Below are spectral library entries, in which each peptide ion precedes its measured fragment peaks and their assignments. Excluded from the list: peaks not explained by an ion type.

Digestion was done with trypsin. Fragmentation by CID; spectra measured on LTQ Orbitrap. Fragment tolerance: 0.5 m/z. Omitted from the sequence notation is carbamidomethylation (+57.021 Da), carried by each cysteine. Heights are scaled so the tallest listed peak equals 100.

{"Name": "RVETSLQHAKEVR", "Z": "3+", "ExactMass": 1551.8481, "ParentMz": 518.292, "mass_to_charge": [274.20,370.28,403.40,476.59,531.47,532.47,555.40,556.47,573.42,574.51,585.08,602.45,603.51,631.63,686.45,687.46,698.97,739.53,740.57,814.55,815.51,867.58,1022.59], "intensity": [40,9,4,22,14,3,5,1,8,1,6,23,5,100,8,3,3,16,4,27,8,1,2], "assignment": ["y2+","y6++","y3+","b8++","y4+","y4+ isotope","b5-H2O+","b5-H2O+ isotope","b5+","b5+ isotope","y10++","y5+","y5+ isotope","b11-H2O++","b6+","b6+ isotope","y12++","y6+","y6+ isotope","b7+","b7+ isotope","y7+","b9+"]}
Probability correct: 99%

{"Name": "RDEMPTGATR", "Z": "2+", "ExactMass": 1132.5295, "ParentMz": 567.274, "mass_to_charge": [255.17,272.19,330.23,373.27,384.28,401.37,404.26,532.20,533.26,558.23,585.37,602.45,603.60,733.37,734.41,787.47,841.38,844.46,858.45,859.55,862.48,863.59,941.42,959.47,977.45,978.47], "intensity": [21,54,5,15,15,70,9,50,9,100,12,41,9,95,38,14,7,11,30,13,69,28,20,30,27,16], "assignment": ["b2-NH3+","b2+","y3-NH3+","a3+","b3-NH3+","b3+","y4+","b4+","b4+ isotope","precursor-H2O++","y6-NH3+","y6+","y6+ isotope","y7+","y7+ isotope","b7+","b8-NH3+","y8-H2O+","b8+","b8+ isotope","y8+","y8+ isotope","b9-H2O+","b9+","y9+","y9+ isotope"]}
Probability correct: 99%

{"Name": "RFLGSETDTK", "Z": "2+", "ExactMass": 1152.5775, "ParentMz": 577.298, "mass_to_charge": [230.19,248.24,464.46,568.63,690.48,691.55,791.45,792.52,888.59,889.53,890.49,906.51,907.48,989.58,990.63,997.53,1007.55,1008.58], "intensity": [7,25,6,27,12,4,3,1,2,4,1,100,33,3,1,3,7,4], "assignment": ["y2-H2O+","y2+","y4+","precursor-H2O++","b6+","b6+ isotope","b7+","b7+ isotope","b8-H2O+","b8-NH3+","b8-NH3+ isotope","b8+","b8+ isotope","b9-H2O+","b9-H2O+ isotope","y9+","b9+","b9+ isotope"]}
Probability correct: 99%

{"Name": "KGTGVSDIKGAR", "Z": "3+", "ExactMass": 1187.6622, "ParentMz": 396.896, "mass_to_charge": [216.27,272.77,303.28,431.36,432.53,451.78,502.46,521.87,530.98,627.36,628.42,629.47,645.35,646.42,758.36], "intensity": [3,100,26,7,1,2,7,4,42,6,10,1,39,7,2], "assignment": ["y4++","y5++","y3+","y4+","y4+ isotope","y9++","y10++","y11-H2O++","y11++","b7-H2O+","b7-NH3+","b7-NH3+ isotope","b7+","b7+ isotope","b8+"]}
Probability correct: 99%

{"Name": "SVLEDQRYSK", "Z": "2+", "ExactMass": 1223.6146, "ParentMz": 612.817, "mass_to_charge": [187.11,300.19,397.38,463.53,511.00,519.80,544.37,553.39,554.22,604.29,681.42,682.46,778.45,796.47,797.53,828.44,829.44,925.54,926.52,991.42,992.62,1038.69,1039.69,1078.60,1079.71], "intensity": [11,4,7,12,13,100,8,19,6,43,83,19,14,42,14,15,4,32,18,21,8,42,18,23,14], "assignment": ["b2+","b3+","y3+","y7++","y8-H2O++","y8++","b5+","y4+","y4+ isotope","precursor-H2O++","y5+","y5+ isotope","y6-H2O+","y6+","y6+ isotope","b7+","b7+ isotope","y7+","y7+ isotope","b8+","b8+ isotope","y8+","y8+ isotope","b9+","b9+ isotope"]}
Probability correct: 99%